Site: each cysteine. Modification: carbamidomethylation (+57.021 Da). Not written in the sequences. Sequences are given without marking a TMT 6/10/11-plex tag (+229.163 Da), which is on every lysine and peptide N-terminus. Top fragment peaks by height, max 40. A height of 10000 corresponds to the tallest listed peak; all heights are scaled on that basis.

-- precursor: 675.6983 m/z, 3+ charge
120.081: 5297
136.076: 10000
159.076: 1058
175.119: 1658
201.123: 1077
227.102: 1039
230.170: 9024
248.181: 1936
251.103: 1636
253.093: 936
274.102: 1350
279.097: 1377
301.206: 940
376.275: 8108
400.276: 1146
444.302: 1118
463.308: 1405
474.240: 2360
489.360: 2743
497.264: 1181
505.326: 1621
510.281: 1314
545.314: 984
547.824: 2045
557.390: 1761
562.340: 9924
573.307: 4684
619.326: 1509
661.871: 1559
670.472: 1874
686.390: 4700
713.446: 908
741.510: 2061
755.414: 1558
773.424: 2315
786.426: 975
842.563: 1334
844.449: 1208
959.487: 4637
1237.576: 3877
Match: DEVLSADYDLLGEK (99%)
Backbone bonds with an ion: 8 of 13 | Species: Homo sapiens | Measured neutral mass: 2024.073 Da
Peak assignments:
ion	m/z
immonium Y	136.076
int SA	159.076
int LS	201.123
cleaved tag	230.170
int DY-28	251.103
int SAD	274.102
int DY	279.097
y1	376.275
b2	474.240
a3	545.314
y3	562.340
b3	573.307
b4	686.390
b5-18	755.414
b5	773.424
b7	959.487
b9	1237.576

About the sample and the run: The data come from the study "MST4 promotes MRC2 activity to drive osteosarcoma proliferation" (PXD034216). The biological source of the sample is Homo sapiens. Sample conditions: strain: SaOS-2; material: osteosarcoma cells; tmt mix: MST4 overexpression and empty vector control, three replicates each. Digested with trypsin. Mass spectrometer: Orbitrap Fusion. Fragmentation method: HCD.